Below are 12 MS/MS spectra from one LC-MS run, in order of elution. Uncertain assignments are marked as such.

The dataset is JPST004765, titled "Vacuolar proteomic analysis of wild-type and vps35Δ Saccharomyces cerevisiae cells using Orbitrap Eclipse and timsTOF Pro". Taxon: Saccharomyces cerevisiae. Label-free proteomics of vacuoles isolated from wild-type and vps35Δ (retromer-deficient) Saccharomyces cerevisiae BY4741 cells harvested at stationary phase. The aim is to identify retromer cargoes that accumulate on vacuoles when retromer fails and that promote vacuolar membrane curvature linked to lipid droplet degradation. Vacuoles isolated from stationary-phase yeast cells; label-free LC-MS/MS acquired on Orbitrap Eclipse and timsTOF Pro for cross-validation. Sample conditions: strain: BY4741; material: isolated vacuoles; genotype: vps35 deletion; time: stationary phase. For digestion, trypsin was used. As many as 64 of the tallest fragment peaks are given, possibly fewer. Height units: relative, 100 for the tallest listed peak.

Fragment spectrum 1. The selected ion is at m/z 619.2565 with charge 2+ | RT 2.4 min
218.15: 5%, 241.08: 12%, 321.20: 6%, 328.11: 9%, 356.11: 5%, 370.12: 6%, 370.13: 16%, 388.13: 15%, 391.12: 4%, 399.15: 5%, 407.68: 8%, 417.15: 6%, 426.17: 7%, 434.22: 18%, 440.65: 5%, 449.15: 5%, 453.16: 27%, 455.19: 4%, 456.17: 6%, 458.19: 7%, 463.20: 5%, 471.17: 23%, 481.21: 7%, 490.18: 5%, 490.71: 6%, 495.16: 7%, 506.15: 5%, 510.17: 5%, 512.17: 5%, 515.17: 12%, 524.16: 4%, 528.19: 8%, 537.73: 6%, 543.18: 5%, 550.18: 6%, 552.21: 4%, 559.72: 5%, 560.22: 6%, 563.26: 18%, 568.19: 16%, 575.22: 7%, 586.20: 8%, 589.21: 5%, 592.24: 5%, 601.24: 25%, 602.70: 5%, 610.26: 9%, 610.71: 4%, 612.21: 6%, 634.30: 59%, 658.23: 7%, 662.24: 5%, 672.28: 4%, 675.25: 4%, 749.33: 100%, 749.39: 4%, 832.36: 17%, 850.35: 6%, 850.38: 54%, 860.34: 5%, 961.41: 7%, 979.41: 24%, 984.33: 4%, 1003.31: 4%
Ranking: {"EEETDAEDTAK": "99%"}
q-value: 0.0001; Precursor neutral mass: 1236.498 Da
Annotated peaks:
218.15  y2
241.08  b2-H2O
370.13  b3-H2O
388.13  b3
434.22  y4
471.17  b4-H2O
481.21  y9-H2O++
563.26  y5
586.20  b5-H2O
610.26  prec-H2O++
634.30  y6
675.25  b6
749.33  y7
832.36  y8-H2O
850.38  y8
961.41  y9-H2O
979.41  y9

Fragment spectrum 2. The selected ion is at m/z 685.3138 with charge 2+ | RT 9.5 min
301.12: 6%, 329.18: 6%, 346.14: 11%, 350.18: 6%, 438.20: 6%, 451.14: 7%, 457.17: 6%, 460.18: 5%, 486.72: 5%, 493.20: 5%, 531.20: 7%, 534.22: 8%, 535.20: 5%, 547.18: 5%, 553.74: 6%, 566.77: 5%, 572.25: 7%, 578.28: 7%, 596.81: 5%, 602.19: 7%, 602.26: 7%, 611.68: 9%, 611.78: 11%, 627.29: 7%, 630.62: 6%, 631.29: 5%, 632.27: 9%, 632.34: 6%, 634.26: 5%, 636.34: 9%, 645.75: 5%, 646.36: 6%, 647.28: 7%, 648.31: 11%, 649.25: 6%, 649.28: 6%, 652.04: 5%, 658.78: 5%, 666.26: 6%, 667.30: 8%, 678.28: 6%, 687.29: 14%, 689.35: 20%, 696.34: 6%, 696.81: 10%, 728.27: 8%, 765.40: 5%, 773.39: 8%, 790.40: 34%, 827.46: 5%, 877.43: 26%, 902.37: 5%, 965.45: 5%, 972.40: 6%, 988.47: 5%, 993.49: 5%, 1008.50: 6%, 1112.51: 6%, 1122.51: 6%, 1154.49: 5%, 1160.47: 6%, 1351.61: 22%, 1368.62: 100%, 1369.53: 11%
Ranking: {"FTDESTGETLNR": "90%"}
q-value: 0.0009; Precursor neutral mass: 1368.613 Da
Annotated peaks:
329.18  int. TLN
346.14  b3-H2O
493.20  b4
611.78  y11++
632.34  y5
689.35  y6
790.40  y7
877.43  y8
988.47  y9-H2O

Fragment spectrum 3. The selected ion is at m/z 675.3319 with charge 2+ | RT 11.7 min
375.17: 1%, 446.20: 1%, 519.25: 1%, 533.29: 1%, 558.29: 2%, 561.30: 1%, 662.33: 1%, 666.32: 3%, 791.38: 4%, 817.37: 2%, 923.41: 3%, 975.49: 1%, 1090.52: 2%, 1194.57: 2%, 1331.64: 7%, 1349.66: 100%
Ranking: {"KMDAIEEASLDK": "90%"}
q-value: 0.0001; Precursor neutral mass: 1348.649 Da
Annotated peaks:
375.17  b3
446.20  b4
533.29  y5
662.33  y6
666.32  prec-H2O++
791.38  y7
817.37  b7
975.49  y9
1090.52  y10
1349.66  prec

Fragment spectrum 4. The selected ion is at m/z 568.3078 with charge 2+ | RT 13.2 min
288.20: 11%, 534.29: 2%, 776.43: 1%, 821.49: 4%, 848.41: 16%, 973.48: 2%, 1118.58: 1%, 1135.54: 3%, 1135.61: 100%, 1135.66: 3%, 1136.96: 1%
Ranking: {"SEAAQFTLLR": "60%"}
Precursor neutral mass: 1134.601 Da
Annotated peaks:
288.20  y2
848.41  b8
1135.61  prec

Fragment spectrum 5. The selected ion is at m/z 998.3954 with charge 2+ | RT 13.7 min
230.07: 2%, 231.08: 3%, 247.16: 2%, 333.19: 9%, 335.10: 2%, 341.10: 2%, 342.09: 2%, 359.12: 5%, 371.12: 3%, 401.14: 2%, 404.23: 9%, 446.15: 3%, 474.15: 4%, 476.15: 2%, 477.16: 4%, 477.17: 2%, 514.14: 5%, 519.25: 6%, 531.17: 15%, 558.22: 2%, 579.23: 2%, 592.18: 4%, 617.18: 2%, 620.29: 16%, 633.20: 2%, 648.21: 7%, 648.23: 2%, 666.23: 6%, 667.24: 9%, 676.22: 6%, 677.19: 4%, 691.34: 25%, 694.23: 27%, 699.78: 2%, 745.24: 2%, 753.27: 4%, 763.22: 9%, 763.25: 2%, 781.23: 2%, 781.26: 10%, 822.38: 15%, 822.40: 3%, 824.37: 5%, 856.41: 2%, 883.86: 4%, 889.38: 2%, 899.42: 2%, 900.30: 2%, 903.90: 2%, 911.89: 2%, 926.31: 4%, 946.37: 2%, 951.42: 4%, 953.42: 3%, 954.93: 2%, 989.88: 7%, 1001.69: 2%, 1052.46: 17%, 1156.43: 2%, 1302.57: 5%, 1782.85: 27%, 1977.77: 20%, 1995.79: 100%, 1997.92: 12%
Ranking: {"DNEDGYSYTEMATDASAR": "99%"}
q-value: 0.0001; Precursor neutral mass: 1994.776 Da
Annotated peaks:
230.07  b2
333.19  y3
341.10  b3-H2O
342.09  b3-NH3
359.12  b3
404.23  y4
446.15  a4
474.15  b4
514.14  b5-NH3
519.25  y5
531.17  b5
620.29  y6
666.23  a6
676.22  b6-H2O
677.19  b6-NH3
691.34  y7
694.23  b6
753.27  a7
763.25  b7-H2O
781.26  b7
822.38  y8
883.86  y16++
926.31  b8-H2O
951.42  y9
989.88  prec-NH3++
1052.46  y10
1302.57  y12
1995.79  prec

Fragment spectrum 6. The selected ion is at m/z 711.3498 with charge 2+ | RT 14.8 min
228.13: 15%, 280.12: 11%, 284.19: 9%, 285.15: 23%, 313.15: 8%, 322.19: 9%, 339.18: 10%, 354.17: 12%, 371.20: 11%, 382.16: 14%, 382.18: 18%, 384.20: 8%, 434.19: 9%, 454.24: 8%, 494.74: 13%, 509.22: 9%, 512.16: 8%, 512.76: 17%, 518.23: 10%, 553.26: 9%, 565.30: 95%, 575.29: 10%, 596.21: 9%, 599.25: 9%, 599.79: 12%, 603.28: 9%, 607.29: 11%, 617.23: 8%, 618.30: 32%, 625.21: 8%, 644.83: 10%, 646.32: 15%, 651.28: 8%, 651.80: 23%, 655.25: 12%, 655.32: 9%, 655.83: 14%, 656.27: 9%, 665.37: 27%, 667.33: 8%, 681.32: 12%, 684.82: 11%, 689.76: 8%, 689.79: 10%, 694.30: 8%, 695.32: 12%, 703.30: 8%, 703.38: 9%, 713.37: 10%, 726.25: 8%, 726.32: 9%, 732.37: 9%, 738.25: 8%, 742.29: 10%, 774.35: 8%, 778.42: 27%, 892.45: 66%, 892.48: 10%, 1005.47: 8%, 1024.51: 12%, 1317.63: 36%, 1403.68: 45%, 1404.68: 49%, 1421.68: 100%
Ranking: {"NLGNMNNVNLYR": "90%"}
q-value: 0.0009; Precursor neutral mass: 1420.685 Da
Annotated peaks:
228.13  b2
285.15  b3
382.18  b4-NH3
565.30  y4
778.42  y6
892.45  y7
1421.68  prec

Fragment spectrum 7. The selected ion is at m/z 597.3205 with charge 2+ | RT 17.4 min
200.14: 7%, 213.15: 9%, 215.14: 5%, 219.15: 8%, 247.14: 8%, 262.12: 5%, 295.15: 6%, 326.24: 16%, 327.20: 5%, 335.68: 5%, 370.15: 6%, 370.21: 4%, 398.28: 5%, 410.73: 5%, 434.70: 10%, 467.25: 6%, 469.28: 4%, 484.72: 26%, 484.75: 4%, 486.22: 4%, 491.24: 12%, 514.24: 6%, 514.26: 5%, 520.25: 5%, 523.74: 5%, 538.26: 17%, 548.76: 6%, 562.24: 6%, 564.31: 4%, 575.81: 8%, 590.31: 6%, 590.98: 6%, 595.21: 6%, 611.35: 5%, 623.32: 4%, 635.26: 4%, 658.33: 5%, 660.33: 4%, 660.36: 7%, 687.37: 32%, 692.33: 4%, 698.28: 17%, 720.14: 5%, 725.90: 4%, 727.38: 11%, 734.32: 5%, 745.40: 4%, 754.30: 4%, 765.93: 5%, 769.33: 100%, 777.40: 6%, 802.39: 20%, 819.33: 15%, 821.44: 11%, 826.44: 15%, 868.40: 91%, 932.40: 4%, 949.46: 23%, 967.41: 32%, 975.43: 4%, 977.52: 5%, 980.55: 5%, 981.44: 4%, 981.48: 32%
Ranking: {"VLIVAC[Carbamidomethyl]DTFR": "99%"}
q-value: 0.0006; Precursor neutral mass: 1192.626 Da
Annotated peaks:
213.15  b2
326.24  b3
434.70  y7++
491.24  y8++
520.25  y4-H2O
538.26  y4
698.28  y5
769.33  y6
868.40  y7
981.48  y8

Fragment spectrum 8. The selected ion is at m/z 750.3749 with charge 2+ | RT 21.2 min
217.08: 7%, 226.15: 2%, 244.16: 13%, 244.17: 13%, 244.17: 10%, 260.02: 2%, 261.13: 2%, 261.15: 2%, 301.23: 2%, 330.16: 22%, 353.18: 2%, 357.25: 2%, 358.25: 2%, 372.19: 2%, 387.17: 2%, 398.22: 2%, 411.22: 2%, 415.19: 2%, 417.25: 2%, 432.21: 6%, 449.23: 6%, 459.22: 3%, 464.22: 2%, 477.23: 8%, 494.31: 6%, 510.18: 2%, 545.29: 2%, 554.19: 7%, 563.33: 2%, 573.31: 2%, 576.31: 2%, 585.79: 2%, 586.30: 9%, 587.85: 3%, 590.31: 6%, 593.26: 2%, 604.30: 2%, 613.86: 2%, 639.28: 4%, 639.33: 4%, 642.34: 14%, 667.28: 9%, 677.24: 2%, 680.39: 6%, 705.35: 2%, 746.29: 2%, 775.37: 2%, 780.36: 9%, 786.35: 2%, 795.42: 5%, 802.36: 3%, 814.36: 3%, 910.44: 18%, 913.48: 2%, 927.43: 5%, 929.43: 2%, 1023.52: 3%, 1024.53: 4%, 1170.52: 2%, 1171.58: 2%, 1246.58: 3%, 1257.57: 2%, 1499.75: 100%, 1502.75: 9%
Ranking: {"SELFLDDWHIPK": "99%"}
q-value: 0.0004; Precursor neutral mass: 1498.735 Da
Annotated peaks:
217.08  b2
226.15  y2-H2O
244.17  y2
330.16  b3
357.25  y3
398.22  y6++
449.23  a4
459.22  b4-H2O
477.23  b4
494.31  y4
554.19  int. DDWH
585.79  y9++
590.31  b5
642.34  y10++
680.39  y5
705.35  b6
795.42  y6
802.36  b7-H2O
910.44  y7
1023.52  y8
1024.53  y8 isotope
1499.75  prec

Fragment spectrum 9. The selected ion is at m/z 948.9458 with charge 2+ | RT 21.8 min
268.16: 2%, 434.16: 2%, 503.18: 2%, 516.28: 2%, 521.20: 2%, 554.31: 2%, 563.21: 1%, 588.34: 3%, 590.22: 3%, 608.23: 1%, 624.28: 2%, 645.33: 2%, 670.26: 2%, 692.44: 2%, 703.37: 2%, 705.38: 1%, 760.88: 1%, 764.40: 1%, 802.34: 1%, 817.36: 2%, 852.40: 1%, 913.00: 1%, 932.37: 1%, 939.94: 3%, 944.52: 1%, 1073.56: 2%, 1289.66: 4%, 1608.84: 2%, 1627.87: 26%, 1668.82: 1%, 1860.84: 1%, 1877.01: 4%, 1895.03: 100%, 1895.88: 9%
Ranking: {"DNFGSSPLMPSTFLNNR": "90%"}
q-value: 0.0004; Precursor neutral mass: 1895.877 Da
Annotated peaks:
434.16  b4
503.18  b5-H2O
516.28  y4
521.20  b5
590.22  b6-H2O
608.23  b6
645.33  y11++
760.88  y14++
764.40  y6
932.37  b9-NH3
939.94  prec-H2O++
1289.66  y11

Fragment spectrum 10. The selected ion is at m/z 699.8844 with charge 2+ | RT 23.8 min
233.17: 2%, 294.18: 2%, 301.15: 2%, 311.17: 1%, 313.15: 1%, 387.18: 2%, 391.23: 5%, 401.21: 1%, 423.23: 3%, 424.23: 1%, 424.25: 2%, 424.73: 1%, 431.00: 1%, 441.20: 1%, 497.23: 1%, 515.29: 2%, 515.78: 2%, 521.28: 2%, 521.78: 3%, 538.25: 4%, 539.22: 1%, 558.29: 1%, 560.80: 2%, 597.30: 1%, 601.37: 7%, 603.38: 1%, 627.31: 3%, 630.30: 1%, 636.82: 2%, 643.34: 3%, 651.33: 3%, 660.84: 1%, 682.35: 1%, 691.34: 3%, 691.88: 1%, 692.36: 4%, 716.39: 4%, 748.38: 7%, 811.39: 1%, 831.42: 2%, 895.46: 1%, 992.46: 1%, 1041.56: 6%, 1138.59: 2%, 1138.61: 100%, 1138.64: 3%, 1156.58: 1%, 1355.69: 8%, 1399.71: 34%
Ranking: {"IFPPIDDPLPFK": "90%"}
Precursor neutral mass: 1397.754 Da
Annotated peaks:
233.17  a2
294.18  y2
391.23  y3
441.20  int. PIDD
521.28  y9++
521.78  y9++ isotope
538.25  int. PPIDD
560.80  y10-H2O++
601.37  y5
643.34  y11++
651.33  int. PIDDPL
716.39  y6
831.42  y7
895.46  b8
1041.56  y9
1138.61  y10

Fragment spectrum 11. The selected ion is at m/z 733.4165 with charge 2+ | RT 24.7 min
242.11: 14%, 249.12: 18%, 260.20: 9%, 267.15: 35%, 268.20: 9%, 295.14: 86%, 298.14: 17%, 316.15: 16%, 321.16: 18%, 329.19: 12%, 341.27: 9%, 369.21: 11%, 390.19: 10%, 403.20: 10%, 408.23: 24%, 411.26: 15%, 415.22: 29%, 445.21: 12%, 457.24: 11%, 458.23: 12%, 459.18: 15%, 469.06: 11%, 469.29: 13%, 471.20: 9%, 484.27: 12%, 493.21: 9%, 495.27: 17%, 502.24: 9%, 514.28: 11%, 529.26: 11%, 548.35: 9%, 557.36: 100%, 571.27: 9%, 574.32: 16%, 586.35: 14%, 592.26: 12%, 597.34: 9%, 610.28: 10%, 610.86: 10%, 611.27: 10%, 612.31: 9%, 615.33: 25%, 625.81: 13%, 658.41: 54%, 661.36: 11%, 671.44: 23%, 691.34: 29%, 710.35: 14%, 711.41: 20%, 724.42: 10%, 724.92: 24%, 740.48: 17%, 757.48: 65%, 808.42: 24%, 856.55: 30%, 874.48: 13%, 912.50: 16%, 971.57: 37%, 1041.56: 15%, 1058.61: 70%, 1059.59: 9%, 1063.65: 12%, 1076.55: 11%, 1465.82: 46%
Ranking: {"FFLSDVVTPSLIK": "99%"}
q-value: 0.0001; Precursor neutral mass: 1464.818 Da
Annotated peaks:
260.20  y2
267.15  a2
295.14  b2
298.14  int. LSD-H2O
316.15  int. LSD
408.23  b3
411.26  int. PSLI
415.22  int. LSDV
557.36  y5
586.35  y11++
610.28  b5
658.41  y6
691.34  b6-H2O
724.42  prec-H2O++
757.48  y7
808.42  b7
856.55  y8
971.57  y9
1058.61  y10
1465.82  prec

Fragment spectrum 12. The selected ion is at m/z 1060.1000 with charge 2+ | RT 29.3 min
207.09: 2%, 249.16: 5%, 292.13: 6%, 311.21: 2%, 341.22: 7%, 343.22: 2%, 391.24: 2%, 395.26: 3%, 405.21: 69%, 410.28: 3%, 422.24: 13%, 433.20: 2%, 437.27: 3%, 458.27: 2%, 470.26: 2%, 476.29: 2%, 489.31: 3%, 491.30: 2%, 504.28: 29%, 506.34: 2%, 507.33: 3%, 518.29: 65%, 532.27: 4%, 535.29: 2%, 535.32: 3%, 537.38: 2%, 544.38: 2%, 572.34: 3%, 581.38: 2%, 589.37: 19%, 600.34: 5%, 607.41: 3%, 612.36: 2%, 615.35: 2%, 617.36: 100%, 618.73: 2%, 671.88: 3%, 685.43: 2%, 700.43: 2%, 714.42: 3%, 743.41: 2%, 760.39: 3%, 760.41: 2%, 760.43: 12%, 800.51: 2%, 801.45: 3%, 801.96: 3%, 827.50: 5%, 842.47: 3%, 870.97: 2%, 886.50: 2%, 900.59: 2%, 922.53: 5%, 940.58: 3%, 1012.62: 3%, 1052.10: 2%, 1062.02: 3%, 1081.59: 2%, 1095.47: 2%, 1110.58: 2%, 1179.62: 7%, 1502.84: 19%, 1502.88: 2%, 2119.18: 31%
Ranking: {"IYQIVPLLASFNPQLFAGK": "99%"}
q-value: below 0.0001; Precursor neutral mass: 2118.185 Da
Annotated peaks:
249.16  a2
292.13  int. YQ
341.22  int. QIV
395.26  int. PLLA
405.21  b3
422.24  y4
504.28  int. YQIV
518.29  b4
535.32  y5
589.37  a5
600.34  b5-NH3
617.36  b5
714.42  b6
743.41  y7-NH3
760.43  y7
801.45  y15++
801.96  y15++ isotope
827.50  b7
940.58  b8
1179.62  y11
1502.84  y14
2119.18  prec